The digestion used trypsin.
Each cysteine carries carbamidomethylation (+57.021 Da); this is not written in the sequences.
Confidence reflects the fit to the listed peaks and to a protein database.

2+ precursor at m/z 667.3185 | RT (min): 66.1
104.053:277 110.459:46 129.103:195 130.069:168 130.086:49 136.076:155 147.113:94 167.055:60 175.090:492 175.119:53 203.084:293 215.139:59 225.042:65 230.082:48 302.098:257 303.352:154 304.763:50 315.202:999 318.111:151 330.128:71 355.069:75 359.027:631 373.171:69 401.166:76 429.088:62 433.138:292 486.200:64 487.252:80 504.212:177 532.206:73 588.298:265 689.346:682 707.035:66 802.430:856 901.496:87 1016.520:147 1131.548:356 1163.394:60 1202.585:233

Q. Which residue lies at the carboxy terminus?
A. That is lysine (K).

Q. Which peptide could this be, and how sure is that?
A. MADDVLTTGDPAK
Match confidence: very strong
Alternatives: none

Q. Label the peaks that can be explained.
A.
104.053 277 imm. M
110.459 46 ?
129.103 195 y1-H2O
130.069 168 ?
130.086 49 y1-NH3
136.076 155 ?
147.113 94 y1
167.055 60 ?
175.090 492 a2
175.119 53 ?
203.084 293 b2
215.139 59 internal-LT
225.042 65 ?
230.082 48 ?
302.098 257 internal-ADD
303.352 154 ?
304.763 50 ?
315.202 999 y3
318.111 151 b3
330.128 71 internal-DDV
355.069 75 ?
359.027 631 ?
373.171 69 ?
401.166 76 internal-ADDV
429.088 62 ?
433.138 292 b4
486.200 64 ?
487.252 80 y5
504.212 177 a5
532.206 73 b5
588.298 265 y6
689.346 682 y7
707.035 66 ?
802.430 856 y8
901.496 87 y9
1016.520 147 y10
1131.548 356 y11
1163.394 60 ?
1202.585 233 y12

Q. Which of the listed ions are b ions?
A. b2, b3, b4 and b5.

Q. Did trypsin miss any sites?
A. Zero missed sites.

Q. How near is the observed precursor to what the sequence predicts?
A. The expected m/z is 667.3188, making the error -0.5 ppm.

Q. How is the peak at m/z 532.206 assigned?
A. The annotation at m/z 532.206 is b5, which stands for the first 5 residues (MADDV), charge 1+.